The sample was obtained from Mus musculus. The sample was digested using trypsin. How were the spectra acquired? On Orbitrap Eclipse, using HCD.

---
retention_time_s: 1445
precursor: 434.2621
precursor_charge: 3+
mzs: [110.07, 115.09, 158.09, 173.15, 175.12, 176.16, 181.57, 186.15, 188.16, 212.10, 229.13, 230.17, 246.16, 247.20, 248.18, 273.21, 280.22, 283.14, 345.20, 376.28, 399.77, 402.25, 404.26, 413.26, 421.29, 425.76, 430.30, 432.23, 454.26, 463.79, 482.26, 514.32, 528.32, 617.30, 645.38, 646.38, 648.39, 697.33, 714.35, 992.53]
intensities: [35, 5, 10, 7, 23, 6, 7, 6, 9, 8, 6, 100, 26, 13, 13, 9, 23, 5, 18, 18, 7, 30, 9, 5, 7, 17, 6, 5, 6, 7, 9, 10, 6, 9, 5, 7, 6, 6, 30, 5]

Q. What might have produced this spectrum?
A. [TMT6plex]-K[TMT6plex]PGGAGEAR (0.98)

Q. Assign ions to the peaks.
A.
158.09: y1-NH3
175.12: y1
212.10: internal PGG
229.13: y2-NH3
230.17: cleaved tag
246.16: y2
283.14: internal PGGA
399.77: b4(2+)
463.79: b6(2+)
528.32: b7(2+)
617.30: y7
697.33: y8-NH3
714.35: y8

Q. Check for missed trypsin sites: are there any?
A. No.

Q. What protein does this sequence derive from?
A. 1-acyl-sn-glycerol-3-phosphate acyltransferase alpha (Agpat1, O35083), residues 276 to 284.

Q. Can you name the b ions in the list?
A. b4, b6 and b7.

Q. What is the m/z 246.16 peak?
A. Peak m/z 246.16 -> y2: the last 2 residues (AR), charge 1+.